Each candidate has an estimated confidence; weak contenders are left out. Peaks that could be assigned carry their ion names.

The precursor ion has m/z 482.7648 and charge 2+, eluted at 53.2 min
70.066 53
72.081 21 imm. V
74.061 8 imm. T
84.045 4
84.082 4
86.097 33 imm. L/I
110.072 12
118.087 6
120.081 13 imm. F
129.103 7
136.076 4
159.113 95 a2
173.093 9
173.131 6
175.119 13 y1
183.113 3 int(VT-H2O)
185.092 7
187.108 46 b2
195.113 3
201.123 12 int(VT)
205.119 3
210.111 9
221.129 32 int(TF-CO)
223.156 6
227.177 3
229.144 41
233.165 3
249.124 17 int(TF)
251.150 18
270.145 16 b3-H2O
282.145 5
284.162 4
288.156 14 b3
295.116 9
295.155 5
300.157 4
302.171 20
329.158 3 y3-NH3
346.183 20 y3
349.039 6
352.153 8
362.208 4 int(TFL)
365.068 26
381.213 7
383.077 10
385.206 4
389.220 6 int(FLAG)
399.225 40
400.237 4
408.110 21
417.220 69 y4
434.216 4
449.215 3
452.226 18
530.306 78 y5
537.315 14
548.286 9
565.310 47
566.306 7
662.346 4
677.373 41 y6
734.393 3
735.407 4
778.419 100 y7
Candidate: SVTFLAGNR (prob. 0.99)
Mods: none
Elemental formula: C42H69N13O13
Monoisotopic mass: 963.5138 Da
Mass error: +1.3 ppm
Matched intensity: 57%
From protein: Dolichyl-diphosphooligosaccharide--protein glycosyltransferase subunit 2 (RPN2, P04844)
Position in protein: 611-619
Organism: Homo sapiens
Order taken from the database: S1-V2, G7-N8

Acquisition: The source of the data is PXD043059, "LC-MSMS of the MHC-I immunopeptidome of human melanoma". This sample is of Homo sapiens origin. Recorded for this sample: extract: MHC class I immunoprecipitated peptides. The peptides under study were measured in the absence of a protease digestion step. Instrument of acquisition: orbitrap.